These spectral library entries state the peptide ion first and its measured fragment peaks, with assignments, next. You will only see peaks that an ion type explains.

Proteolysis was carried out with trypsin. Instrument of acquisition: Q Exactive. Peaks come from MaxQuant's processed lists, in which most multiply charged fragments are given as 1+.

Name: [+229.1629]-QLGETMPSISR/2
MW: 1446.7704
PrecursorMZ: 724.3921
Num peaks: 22
157.109 2 y1-H2O
158.092 7 y1-NH3
175.119 29 y1
230.170 100 intact tag
245.125 1 y2-NH3
330.233 6 a1
358.228 17 b1
471.313 4 b2
528.334 3 b3
542.293 3 y5-NH3
559.319 4 y5
657.376 6 b4
690.363 2 y6
715.389 2 prec-H2O++
730.431 1 a5
740.413 2 b5-H2O
758.425 9 b5
791.408 5 y7
889.465 7 b6
977.472 5 y9
1073.547 1 b8
1090.555 7 y10
Confidence: 0.99